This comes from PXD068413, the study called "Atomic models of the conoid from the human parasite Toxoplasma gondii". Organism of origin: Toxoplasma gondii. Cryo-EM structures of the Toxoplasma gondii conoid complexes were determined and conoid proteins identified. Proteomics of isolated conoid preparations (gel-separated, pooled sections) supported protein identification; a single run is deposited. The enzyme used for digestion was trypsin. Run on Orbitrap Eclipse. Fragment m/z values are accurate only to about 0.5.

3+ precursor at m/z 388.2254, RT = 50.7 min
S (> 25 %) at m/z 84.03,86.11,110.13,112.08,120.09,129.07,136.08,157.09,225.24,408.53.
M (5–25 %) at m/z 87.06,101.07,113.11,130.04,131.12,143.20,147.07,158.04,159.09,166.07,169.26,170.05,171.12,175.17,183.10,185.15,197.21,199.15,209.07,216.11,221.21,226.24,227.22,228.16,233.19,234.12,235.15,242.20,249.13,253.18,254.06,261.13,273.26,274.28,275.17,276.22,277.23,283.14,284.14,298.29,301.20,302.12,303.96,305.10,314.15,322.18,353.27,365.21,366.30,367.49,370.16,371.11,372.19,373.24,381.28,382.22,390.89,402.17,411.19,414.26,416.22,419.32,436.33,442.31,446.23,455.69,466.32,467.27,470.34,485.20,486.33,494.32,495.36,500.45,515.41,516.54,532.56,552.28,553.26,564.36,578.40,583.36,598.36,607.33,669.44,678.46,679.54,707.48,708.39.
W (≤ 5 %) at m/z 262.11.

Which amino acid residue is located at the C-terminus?
Lysine [K].

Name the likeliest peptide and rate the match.
ALYHALIFSK
Probability correct: 99%

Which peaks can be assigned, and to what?
L/I immonium (86.11), H immonium (110.13), F immonium (120.09), y1-H2O (129.07), Y immonium (136.08), y1 (147.07), a2 (157.09), b2 (185.15), y2-H2O (216.11), y2 (234.12), y3 (381.28), y7^2 (408.53), b4 (485.20), y4 (494.32), y5 (607.33), b6 (669.44), y6 (678.46)

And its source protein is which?
HEAT repeat-containing protein (TGME49_295040, A0A125YVL8), residues 244 to 253.